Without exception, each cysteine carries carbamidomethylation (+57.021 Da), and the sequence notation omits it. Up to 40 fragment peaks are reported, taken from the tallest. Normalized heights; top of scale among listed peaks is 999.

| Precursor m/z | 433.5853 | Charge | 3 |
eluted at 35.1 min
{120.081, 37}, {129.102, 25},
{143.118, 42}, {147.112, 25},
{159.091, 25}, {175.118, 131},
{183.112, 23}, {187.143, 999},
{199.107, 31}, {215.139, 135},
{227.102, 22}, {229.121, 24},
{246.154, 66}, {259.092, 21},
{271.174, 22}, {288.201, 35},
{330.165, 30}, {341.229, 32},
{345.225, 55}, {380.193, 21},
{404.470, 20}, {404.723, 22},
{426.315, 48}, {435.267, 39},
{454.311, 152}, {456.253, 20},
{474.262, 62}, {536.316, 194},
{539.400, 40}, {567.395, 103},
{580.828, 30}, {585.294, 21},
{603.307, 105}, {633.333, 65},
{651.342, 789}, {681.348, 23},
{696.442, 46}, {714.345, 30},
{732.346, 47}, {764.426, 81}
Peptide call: RIALLEEEVAR, probability 99%
Modifications: none | Molecular formula: C56H99N17O18 | Theoretical neutral mass: 1297.7354 Da | Precursor mass error: -1.0 ppm | Matched intensity: 27% | Bonds covered: 8 of 10 | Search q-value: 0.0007 | Neutral mass: 1297.734 Da
Ion assignments:
175.118: y1
246.154: y2
345.225: y3
474.262: y4
603.307: y5
732.346: y6
341.229: b3
454.311: b4
567.395: b5
696.442: b6
456.253: y4-18
229.121: y4-17^2
585.294: y5-18
714.345: y6-18
404.723: b7-17^2
426.315: a4
539.400: a5

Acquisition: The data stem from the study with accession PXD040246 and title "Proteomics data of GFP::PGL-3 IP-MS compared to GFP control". Sample origin: Caenorhabditis elegans. The sample: material: embryos; treatment: heat stress (26 °C); extract: GFP-Trap immunoprecipitation. The proteins were cleaved with trypsin. Note that the data were acquired on Orbitrap Exploris 480 with HCD fragmentation.